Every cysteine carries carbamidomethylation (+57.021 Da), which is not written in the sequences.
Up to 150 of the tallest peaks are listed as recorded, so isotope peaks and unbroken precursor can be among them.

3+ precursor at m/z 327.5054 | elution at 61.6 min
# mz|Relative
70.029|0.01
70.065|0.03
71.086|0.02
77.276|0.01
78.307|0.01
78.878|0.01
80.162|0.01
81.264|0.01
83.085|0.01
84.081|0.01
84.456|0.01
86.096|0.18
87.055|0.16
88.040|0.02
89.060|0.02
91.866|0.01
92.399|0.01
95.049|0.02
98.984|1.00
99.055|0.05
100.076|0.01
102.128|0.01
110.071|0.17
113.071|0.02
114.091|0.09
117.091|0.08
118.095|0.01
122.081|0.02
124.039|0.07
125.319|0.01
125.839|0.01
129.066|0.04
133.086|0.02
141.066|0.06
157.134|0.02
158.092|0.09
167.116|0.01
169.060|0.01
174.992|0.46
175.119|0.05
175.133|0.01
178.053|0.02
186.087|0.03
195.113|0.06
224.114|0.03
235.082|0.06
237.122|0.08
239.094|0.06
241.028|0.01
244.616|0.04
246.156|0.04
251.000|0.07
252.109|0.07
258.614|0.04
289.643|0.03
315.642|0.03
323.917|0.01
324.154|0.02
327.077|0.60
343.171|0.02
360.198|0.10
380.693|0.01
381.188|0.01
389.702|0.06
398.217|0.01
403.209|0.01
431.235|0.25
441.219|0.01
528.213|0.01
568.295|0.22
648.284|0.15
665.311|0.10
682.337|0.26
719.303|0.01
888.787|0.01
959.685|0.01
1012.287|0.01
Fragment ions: 86.096 [imm. L/I], 87.055 [a1], 110.071 [imm. H], 158.092 [a2], 169.060 [b2-NH3], 175.119 [y1], 186.087 [b2], 246.156 [y2], 343.171 [y3-NH3], 360.198 [y3], 389.702 [y7-NH3++], 398.217 [y7++], 431.235 [y4], 568.295 [y5], 665.311 [y6-NH3], 682.337 [y6]
Peptide call: NALNHANAR (99%)
PTMs: none
Mass error: -0.4 ppm
Share of listed intensity explained: 33%
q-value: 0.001
Taxon: Helicobacter pylori

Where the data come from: Conditions of this sample: organism: Helicobacter pylori. The digest was prepared with trypsin.